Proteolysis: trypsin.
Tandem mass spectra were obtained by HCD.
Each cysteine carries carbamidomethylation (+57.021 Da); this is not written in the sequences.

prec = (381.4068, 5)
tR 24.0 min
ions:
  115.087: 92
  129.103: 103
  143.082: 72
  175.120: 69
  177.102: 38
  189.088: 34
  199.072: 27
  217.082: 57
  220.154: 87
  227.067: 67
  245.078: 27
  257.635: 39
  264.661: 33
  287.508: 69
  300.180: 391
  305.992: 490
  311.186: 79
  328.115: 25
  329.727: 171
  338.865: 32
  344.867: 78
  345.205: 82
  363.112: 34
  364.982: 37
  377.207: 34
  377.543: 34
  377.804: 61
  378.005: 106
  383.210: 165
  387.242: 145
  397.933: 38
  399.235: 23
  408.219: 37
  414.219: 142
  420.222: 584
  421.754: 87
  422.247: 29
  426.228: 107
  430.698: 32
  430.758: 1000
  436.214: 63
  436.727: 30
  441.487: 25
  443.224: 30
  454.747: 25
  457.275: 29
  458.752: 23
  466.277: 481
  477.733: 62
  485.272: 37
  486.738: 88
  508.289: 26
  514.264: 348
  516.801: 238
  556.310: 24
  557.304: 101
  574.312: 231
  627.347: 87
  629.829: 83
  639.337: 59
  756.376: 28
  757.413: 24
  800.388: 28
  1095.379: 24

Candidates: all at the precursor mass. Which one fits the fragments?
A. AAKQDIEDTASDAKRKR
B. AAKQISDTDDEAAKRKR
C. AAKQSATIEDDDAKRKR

Answer: A (AAKQDIEDTASDAKRKR). The matched b and y ions number 20 for A, 7 for B and 7 for C.

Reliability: almost certain, 99%
Matched peaks: [(175.120, "y1"), (329.727, "y5++"), (220.154, "y5+++"), (387.242, "y6++"), (430.758, "y7++"), (287.508, "y7+++"), (466.277, "y8++"), (311.186, "y8+++"), (516.801, "y9++"), (344.867, "y9+++"), (574.312, "y10++"), (383.210, "y10+++"), (426.228, "y11+++"), (143.082, "b2"), (399.235, "b4"), (514.264, "b5"), (257.635, "b5++"), (627.347, "b6"), (436.214, "b8++"), (486.738, "b9++"), (421.754, "y7-H2O++"), (422.247, "y7-NH3++"), (457.275, "y8-H2O++"), (508.289, "y9-NH3++"), (629.829, "y11-H2O++"), (477.733, "b9-H2O++"), (115.087, "a2"), (377.804, "precursor-H2O^5"), (378.005, "precursor-NH3^5"), (189.088, "int DT-CO"), (199.072, "int DT-H2O"), (217.082, "int DT"), (227.067, "int ED-H2O"), (245.078, "int ED"), (443.224, "int AKQD"), (485.272, "int KQDI"), (345.205, "y9+++ isotope")]